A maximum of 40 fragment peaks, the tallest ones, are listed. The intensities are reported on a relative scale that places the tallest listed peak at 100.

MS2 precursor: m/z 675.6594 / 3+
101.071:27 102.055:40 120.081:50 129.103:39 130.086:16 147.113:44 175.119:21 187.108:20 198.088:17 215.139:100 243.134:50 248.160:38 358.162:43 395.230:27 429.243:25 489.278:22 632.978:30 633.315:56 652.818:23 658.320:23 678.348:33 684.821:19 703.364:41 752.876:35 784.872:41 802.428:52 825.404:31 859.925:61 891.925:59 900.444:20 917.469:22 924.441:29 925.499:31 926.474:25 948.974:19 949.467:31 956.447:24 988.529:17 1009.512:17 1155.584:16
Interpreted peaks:
* 102.055 = immonium E
* 120.081 = immonium F
* 129.103 = y1-H2O
* 130.086 = y1-NH3
* 147.113 = y1
* 187.108 = int VS
* 215.139 = a2
* 243.134 = b2
* 248.160 = y2
* 358.162 = b3
* 395.230 = y3
* 652.818 = y11-CH4SO^2
* 678.348 = y6
* 684.821 = y11^2
* 752.876 = y13-CH4SO^2
* 784.872 = y13^2
* 859.925 = y15-CH4SO^2
* 891.925 = y15^2
* 924.441 = y16-CH4SO^2
* 926.474 = y8
* 956.447 = y16^2
Suggested sequence: LEDVSITH[+57.0215]M[+15.9949]TFGPEFTK, 70%; alternatively something else, 30%
Measured neutral mass: 2023.956 Da

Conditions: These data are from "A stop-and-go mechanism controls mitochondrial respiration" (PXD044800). The specimen is from Saccharomyces cerevisiae. Sample details: material: mitochondria. Protein digestion was performed with trypsin. The measurements were made on Orbitrap Exploris 480.